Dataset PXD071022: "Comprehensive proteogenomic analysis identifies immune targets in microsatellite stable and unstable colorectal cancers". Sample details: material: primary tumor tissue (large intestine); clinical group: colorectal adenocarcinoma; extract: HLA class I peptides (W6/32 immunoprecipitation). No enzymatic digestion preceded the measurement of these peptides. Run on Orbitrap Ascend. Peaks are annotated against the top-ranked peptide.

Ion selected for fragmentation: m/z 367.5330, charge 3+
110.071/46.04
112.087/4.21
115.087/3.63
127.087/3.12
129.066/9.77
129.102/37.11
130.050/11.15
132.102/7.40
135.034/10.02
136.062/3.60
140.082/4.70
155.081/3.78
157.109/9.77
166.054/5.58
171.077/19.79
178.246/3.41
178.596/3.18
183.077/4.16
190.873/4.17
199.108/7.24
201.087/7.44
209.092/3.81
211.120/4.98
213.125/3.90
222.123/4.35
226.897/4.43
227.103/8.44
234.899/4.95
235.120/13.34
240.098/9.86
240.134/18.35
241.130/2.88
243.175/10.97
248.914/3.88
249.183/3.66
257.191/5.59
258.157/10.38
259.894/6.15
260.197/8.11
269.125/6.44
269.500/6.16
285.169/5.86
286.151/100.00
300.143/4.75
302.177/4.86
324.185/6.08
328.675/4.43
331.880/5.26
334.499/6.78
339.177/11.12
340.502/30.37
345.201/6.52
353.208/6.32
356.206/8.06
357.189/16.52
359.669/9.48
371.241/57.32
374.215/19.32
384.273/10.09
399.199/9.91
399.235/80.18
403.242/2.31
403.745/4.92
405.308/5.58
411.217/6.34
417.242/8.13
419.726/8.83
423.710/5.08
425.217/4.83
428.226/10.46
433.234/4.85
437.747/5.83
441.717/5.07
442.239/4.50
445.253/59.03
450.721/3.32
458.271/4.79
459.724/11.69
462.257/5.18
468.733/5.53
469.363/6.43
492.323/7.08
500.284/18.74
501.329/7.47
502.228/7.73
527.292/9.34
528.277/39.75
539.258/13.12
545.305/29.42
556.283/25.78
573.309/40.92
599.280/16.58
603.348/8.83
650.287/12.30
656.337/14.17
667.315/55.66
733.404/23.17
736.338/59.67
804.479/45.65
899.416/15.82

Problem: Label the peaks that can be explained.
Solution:
imm R-NH3 112.087
y(2)-NH3 201.087
a(2) 258.157
b(2)-NH3 269.125
b(2) 286.151
b(5)++ 328.675
y(3)-H2O 356.206
y(3)-NH3 357.189
a(3) 371.241
y(3) 374.215
b(3) 399.235
y(4)-NH3 428.226
b(7)-H2O++ 433.234
b(7)++ 442.239
y(4) 445.253
a(4) 500.284
b(4) 528.277
y(5)-NH3 556.283
y(5) 573.309
b(5) 656.337

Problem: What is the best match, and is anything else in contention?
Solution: RELEQARQA - 99%

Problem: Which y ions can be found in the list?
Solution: y3, y4 and y5.

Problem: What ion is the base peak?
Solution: The ion b(2) accounts for m/z 286.151: the first 2 residues (RE), charge 1+.

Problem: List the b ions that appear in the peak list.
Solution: b2, b3, b4, b5 and b7.

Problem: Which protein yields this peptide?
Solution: Ski oncogene (SKI, P12755), residues 639 to 647.